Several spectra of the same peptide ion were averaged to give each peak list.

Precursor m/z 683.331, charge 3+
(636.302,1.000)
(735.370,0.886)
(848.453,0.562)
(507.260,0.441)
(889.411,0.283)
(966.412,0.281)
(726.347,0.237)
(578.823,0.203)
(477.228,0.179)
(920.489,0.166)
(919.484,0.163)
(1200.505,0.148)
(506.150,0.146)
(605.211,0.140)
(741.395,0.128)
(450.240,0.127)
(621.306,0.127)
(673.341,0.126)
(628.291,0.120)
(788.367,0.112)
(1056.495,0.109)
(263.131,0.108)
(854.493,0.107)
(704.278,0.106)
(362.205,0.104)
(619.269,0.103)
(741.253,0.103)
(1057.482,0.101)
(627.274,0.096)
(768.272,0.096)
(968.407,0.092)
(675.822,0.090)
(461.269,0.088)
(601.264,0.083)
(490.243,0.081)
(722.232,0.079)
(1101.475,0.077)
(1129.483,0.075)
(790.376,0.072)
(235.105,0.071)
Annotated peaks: int. YA at 235.105; b2 at 263.131; b3 at 362.205; y3 at 450.240; b4 at 461.269; y4-NH3 at 490.243; int. C(cam)TED at 506.150; y4 at 507.260; y5-NH3 at 619.269; b5 at 621.306; y5 at 636.302; y6 at 735.370; y7 at 848.453; y8 at 919.484; y8 isotope at 920.489; b8 at 966.412; a9 at 1101.475; b9 at 1129.483; b10 at 1200.505
Top hit: VYVVC(cam)TEDYAIVEGFQR [very high]
PTMs: carbamidomethylation on C5
Formula: C92H138N22O29S
Explained intensity: 64%
Cleavages seen: 11 of 16

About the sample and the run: Organism: Zea mays. Fragmentation was carried out by CID.